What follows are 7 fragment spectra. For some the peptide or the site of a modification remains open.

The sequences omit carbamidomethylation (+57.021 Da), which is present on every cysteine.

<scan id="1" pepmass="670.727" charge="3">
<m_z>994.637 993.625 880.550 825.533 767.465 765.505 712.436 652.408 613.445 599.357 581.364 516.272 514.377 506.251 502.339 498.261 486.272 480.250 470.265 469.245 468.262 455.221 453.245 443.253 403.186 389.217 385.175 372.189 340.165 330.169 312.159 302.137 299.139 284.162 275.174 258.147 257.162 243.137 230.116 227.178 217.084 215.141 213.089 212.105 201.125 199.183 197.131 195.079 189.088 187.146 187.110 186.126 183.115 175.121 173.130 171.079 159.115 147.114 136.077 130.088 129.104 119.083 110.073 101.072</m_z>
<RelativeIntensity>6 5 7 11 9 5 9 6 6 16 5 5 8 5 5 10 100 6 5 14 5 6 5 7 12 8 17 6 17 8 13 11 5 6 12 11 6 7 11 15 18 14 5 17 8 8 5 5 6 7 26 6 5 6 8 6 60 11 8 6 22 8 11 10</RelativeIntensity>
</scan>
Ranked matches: unidentified
Neutral mass: 2009.159 Da

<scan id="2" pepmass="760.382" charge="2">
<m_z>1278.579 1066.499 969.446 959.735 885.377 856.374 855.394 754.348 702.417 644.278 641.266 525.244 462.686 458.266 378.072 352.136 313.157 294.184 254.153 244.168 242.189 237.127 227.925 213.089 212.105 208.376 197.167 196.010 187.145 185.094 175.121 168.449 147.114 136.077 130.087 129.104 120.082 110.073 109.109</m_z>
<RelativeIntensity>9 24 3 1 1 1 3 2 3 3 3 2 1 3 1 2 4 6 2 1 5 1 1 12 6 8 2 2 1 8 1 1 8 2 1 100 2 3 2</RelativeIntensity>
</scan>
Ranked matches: unassigned
Neutral mass: 1518.749 Da

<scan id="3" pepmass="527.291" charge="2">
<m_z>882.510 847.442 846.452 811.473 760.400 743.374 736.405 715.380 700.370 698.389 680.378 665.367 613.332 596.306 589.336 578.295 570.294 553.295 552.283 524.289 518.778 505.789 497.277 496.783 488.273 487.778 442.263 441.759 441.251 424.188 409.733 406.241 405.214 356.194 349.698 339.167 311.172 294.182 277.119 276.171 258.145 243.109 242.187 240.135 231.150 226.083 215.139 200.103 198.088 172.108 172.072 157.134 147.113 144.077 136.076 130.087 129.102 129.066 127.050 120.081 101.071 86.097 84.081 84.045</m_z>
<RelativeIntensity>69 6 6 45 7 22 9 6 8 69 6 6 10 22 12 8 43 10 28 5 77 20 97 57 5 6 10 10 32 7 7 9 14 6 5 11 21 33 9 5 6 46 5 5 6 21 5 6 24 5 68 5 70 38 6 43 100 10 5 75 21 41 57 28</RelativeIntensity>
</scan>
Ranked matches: {"(ac)-Q(deam)ALKEFFK": "75%", "(ac)-QALKEFFK picked at isotope +1": "15%"}
Neutral mass: 1052.567 Da
Peak labels (best match):
* 84.045 = imm E-H2O
* 84.081 = imm K-NH3
* 86.097 = imm L/I
* 120.081 = imm F
* 129.102 = y1-H2O+
* 130.087 = y1-NH3+
* 147.113 = y1+
* 240.135 = int KE-H2O
* 242.187 = int LK
* 258.145 = int KE
* 276.171 = y2-H2O+
* 277.119 = int EF
* 294.182 = y2+
* 349.698 = y5++
* 405.214 = int KEF
* 406.241 = y6++
* 424.188 = int EFF
* 441.251 = y3+
* 441.759 = y7++
* 442.263 = int ALKE
* 552.283 = y4-H2O+
* 553.295 = y4-H2O+ 13C
* 570.294 = y4+
* 680.378 = y5-H2O+
* 698.389 = y5+
* 811.473 = y6+
* 882.510 = y7+

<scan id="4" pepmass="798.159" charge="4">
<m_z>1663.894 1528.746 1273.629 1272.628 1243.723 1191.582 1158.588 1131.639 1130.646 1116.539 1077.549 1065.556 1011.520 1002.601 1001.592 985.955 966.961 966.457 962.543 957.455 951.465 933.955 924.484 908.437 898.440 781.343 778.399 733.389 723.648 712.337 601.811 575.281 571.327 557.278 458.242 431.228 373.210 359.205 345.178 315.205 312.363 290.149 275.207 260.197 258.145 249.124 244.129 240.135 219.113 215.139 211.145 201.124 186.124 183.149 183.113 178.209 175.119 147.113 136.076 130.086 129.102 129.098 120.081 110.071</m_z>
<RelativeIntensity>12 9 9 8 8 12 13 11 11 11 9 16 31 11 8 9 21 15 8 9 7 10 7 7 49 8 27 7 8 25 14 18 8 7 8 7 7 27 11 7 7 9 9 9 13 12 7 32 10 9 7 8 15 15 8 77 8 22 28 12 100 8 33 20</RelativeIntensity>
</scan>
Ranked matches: none found
Neutral mass: 3188.607 Da

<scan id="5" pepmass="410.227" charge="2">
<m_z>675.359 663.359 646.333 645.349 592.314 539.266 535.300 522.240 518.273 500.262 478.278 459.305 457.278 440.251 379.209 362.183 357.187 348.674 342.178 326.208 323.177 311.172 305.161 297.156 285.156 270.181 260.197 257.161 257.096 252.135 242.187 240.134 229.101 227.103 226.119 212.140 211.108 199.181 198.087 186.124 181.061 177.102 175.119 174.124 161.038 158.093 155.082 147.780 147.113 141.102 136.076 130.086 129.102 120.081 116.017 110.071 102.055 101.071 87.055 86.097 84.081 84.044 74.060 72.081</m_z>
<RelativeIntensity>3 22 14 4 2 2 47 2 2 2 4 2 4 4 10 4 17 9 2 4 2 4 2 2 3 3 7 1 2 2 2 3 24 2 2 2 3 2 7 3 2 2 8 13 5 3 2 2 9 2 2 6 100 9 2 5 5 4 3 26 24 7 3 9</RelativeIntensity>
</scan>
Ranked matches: {"(ac)-LQGSMLK picked at isotope +1": "99%"}
Molecular formula: C35H63N9O11S | Calculated mass: 817.4368 Da | Explained intensity: 57% | Bonds covered: 5 of 6 | Neutral mass: 818.439 Da (M+1 peak) | Order not shown by the fragments: S4-M5
Peak labels:
* 84.044 = imm Q-NH3
* 84.081 = imm K-NH3
* 86.097 = imm L/I
* 101.071 = imm Q
* 129.102 = y1-H2O+
* 130.086 = y1-NH3+
* 147.113 = y1+
* 242.187 = y2-H2O+
* 260.197 = y2+
* 323.177 = b3-H2O+
* 478.278 = y4+
* 518.273 = y5-NH3+
* 535.300 = y5+
* 645.349 = y6-H2O+
* 646.333 = y6-NH3+
* 663.359 = y6+

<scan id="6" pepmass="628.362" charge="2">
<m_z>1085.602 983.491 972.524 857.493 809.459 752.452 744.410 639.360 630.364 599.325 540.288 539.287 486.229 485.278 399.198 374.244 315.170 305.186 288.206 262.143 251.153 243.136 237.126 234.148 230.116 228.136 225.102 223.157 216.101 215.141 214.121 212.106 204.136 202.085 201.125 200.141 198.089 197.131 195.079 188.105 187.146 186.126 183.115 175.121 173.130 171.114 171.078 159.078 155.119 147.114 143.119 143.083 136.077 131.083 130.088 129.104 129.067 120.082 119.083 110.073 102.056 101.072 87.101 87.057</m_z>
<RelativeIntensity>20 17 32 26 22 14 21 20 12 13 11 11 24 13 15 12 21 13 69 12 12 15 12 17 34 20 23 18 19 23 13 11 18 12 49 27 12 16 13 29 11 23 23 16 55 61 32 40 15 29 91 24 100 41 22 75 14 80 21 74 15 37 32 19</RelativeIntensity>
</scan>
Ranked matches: {"(ac)-KIIN(deam)QLGIEGK": "95%"}
Molecular formula: C56H98N14O18 | Calculated mass: 1254.7184 Da | Explained intensity: 29% | Bonds covered: 5 of 10 | Neutral mass: 1254.709 Da | Order not shown by the fragments: I3-N4, Q5-E9
Peak labels:
* 101.072 = imm Q
* 102.056 = imm E
* 129.104 = y1-H2O+
* 130.088 = y1-NH3+
* 143.119 = a1+
* 147.114 = y1+
* 171.114 = b1+
* 186.126 = y2-H2O+
* 204.136 = y2+
* 243.136 = y5-H2O++
* 315.170 = y3-H2O+
* 485.278 = y5-H2O+
* 599.325 = y6-NH3+
* 744.410 = y7+
* 972.524 = y9+
* 1085.602 = y10+

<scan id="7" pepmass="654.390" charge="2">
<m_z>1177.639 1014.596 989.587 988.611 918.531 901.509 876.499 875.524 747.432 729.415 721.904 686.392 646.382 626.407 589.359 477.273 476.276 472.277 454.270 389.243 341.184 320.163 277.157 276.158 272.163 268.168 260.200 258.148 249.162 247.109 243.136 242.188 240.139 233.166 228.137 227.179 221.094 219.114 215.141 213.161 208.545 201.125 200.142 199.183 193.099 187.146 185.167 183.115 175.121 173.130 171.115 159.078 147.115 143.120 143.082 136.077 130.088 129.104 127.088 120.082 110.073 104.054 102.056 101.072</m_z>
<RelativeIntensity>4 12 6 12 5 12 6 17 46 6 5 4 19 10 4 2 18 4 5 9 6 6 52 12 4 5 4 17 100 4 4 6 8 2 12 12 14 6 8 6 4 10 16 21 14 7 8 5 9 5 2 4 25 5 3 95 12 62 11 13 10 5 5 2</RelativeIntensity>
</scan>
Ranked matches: {"(ac)-IYLKTGLSLEK picked at isotope +1": "99%"}
Molecular formula: C61H103N13O18 | Calculated mass: 1305.7544 Da | Explained intensity: 47% | Bonds covered: 9 of 10 | Neutral mass: 1306.765 Da (M+1 peak) | Order not shown by the fragments: I1-Y2
Peak labels:
* 102.056 = imm E
* 129.104 = y1-H2O+
* 130.088 = y1-NH3+
* 136.077 = imm Y
* 147.115 = y1+
* 258.148 = y2-H2O+
* 272.163 = int TGL
* 276.158 = y2+
* 389.243 = y3+
* 476.276 = y4+
* 477.273 = y4+ 13C
* 589.359 = y5+
* 646.382 = y6+
* 729.415 = y7-H2O+
* 747.432 = y7+
* 875.524 = y8+
* 901.509 = b8-NH3+
* 918.531 = b8+
* 988.611 = y9+
* 1014.596 = b9-NH3+

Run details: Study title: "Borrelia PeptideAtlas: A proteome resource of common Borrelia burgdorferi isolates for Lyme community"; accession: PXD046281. The sample analysed here came from Borreliella burgdorferi.